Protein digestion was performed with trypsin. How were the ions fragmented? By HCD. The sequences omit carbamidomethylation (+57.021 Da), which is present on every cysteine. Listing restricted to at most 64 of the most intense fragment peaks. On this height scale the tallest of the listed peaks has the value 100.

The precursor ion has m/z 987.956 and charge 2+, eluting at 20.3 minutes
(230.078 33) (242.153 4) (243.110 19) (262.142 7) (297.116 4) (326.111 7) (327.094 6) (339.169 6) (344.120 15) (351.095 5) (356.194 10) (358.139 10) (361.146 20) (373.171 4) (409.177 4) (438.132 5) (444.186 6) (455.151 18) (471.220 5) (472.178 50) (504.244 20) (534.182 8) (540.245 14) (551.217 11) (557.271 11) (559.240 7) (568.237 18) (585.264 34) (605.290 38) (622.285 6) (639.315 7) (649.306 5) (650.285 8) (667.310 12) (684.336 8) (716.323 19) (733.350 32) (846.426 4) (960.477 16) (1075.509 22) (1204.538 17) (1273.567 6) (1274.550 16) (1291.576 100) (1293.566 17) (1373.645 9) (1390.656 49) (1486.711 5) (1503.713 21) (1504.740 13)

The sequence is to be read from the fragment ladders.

Taking the precursor at m/z 987.956 with its charge of 2+, we get a neutral mass of 1973.897 Da.

Starting from water plus a proton (19.018), the y series reads from the C-terminus:
y2 262.142: +243.124 = tentatively D + K, or R + S, order unknown
y4 504.244: +242.102 = tentatively N + Q, order unknown
y5 605.290: +101.046 = T
y6 733.350: +128.060 = Q
y7 846.426: +113.076 = L/I
y8 960.477: +114.051 = N
y9 1075.509: +115.032 = D
y10 1204.538: +129.029 = E
y11 1291.576: +87.038 = S
y12 1390.656: +99.080 = V
The last y ion falls 584.25 short of MH+, which corresponds to an unassigned stretch

Take a proton (1.007) as the start and read the b series from the N-terminus:
b2 230.078: +229.071 = tentatively D + N, order unknown
b3 344.120: +114.042 = N
b4 472.178: +128.058 = Q
b5 585.264: +113.086 = L/I
b6 684.336: +99.072 = V

So far the sequence reads [gap 229.071]NQLVSEDNLQT[gap 242.102][gap 243.124], with masses in place of the unread parts. Any L could be I.

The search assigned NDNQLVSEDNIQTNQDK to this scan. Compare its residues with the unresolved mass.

Gap 229.071 -> ND (229.070)
Gap 242.102 -> NQ (242.102)
Gap 243.124 -> DK (243.122)
Calculated mass 1973.893 Da; observed 1973.897 Da.

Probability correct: 99%
Interpreted peaks: b2 (230.078), internal NQ (243.110), y2 (262.142), b3-H2O (326.111), b3-NH3 (327.094), b3 (344.120), internal NQL (356.194), internal DNQ (358.139), y3-NH3 (373.171), a4 (444.186), b4-NH3 (455.151), internal DNQL (471.220), b4 (472.178), y4 (504.244), a5 (557.271), b5-NH3 (568.237), b5 (585.264), y5 (605.290), b6-NH3 (667.310), b6 (684.336), y6-NH3 (716.323), y6 (733.350), y7 (846.426), y8 (960.477), y9 (1075.509), y10 (1204.538), y11-H2O (1273.567), y11-NH3 (1274.550), y11 (1291.576), y12-NH3 (1373.645), y12 (1390.656), y13-NH3 (1486.711), y13 (1503.713)